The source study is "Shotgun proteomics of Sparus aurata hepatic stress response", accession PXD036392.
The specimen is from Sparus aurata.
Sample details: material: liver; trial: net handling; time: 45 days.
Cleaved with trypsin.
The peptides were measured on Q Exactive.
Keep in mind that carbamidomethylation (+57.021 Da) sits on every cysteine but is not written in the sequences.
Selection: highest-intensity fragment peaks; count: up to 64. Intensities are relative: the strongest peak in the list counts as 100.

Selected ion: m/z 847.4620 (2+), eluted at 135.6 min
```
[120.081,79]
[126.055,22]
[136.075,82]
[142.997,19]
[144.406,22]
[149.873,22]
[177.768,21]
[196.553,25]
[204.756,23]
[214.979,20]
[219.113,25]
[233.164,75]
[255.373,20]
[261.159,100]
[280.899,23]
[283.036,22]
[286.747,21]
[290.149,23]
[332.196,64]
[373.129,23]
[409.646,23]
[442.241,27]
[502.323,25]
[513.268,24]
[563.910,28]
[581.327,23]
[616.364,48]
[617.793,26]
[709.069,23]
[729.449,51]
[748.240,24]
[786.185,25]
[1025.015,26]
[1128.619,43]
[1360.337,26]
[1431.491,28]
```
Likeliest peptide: LFAAYNEGVINLLEK (probable, 90%)
Modified residues: none; Calculated mass: 1692.9087 Da; Precursor mass error: +0.5 ppm; Share of listed intensity explained: 51%; Backbone bonds with an ion: 6 of 14; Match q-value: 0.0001; From protein: Phosphatidylinositol-binding clathrin assembly protein (si:ch211-200p22.4, A0A671VWH4); Taxon: Sparus aurata; Order not fixed by the main ion series: L1-F2, A4-Y5, N6-V9, L12-K15
What each peak is:
mz,ion
261.159,b2+
136.075,Y immonium
120.081,F immonium
233.164,a2+
332.196,b3+
729.449,y6+
616.364,y5+
1128.619,y10+
502.323,y4+
219.113,FA internal
290.149,FAA internal